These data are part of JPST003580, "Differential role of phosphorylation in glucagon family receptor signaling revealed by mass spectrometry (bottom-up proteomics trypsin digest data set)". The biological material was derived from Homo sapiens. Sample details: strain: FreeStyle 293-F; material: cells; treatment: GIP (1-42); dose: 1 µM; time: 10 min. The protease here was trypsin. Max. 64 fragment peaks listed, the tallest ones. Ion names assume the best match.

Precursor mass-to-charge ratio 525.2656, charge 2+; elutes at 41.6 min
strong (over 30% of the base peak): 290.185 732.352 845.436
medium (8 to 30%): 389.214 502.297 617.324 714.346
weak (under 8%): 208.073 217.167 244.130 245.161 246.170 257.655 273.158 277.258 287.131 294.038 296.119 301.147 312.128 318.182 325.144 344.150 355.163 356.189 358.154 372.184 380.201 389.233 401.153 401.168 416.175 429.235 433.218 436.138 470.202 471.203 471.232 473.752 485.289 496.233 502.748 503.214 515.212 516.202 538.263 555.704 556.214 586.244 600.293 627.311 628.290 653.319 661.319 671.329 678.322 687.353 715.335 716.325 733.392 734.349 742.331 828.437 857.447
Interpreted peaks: y4 = 389.214 | y5 +L = 502.297 | y6 +D = 617.324 | y7 +D = 732.352 | y8 +L = 845.436 | b2 +[+57.0215]-FL = 318.182 | b5 +DDL = 661.319 | y4-NH3 = 372.184 | y6-NH3 = 600.293 | y7-H2O = 714.346 | a2 = 290.185 | internal-DDLG = 401.168
Possible peptides:
1) [+57.0215]-FLDDLGNAK: 80%
Precursor neutral mass: 1048.517 Da